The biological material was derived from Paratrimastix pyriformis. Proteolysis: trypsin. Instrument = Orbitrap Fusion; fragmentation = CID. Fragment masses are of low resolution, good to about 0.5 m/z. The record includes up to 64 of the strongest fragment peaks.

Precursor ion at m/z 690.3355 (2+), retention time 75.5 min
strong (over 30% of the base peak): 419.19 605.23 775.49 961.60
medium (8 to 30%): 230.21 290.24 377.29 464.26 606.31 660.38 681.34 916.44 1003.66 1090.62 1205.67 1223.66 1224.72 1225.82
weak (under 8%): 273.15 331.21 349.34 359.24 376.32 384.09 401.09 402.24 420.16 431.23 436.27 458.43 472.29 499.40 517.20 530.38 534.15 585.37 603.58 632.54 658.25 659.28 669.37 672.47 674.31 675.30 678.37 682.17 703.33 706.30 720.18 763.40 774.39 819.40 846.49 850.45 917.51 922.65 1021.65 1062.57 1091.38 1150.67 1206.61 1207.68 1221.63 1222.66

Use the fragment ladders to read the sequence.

Given a precursor m/z of 690.3355 and a charge of 2+, the neutral mass equals 1378.656 Da.

y fragments, read from the C-terminus, starting with one water and one proton (19.018):
y2 290.24: +271.22 = maybe D + R; order not shown
y3 419.19: +128.95 = E
y 605.23: +186.04 = maybe W, or A + D, or E + G, or S + V; order not shown
y 916.44: +311.21 = a stretch of undetermined residues
y 1003.66: +87.22 = S
Last y ion to whole peptide (MH+): 376.00 = F with the terminal +229.16

Series: b; read from: N-terminus; start: a proton (1.007):
b1 377.29: +376.28 = F with the terminal +229.16
b2 464.26: +86.97 = S
b4 660.38: +196.12 = maybe P + V; order not shown
b5 775.49: +115.11 = D
b6 846.49: +71.00 = A
b7 961.60: +115.11 = D
b8 1090.62: +129.02 = E
b9 1205.67: +115.05 = D
Remainder from the last b ion to MH+ minus water: 155.98 = R

From these steps alone: [+229.1629]-FS[196.12]DADEDR.

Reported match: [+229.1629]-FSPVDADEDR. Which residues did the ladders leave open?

PV accounts for the 196.12 gap (calc. 196.121).
Peptide mass: 1378.657 Da (calculated).

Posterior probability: 99%
Fragment assignments:
m/z 273.15: y2-NH3
m/z 290.24: y2
m/z 349.34: a1
m/z 377.29: b1
m/z 419.19: y3
m/z 420.16: y3 iso1
m/z 436.27: a2
m/z 464.26: b2
m/z 605.23: y5
m/z 606.31: y5 iso1
m/z 632.54: a4
m/z 660.38: b4
m/z 681.34: parent-H2O++
m/z 703.33: y6-NH3
m/z 775.49: b5
m/z 846.49: b6
m/z 916.44: y8
m/z 917.51: y8 iso1
m/z 961.60: b7
m/z 1003.66: y9
m/z 1090.62: b8
m/z 1205.67: b9
m/z 1206.61: b9 iso1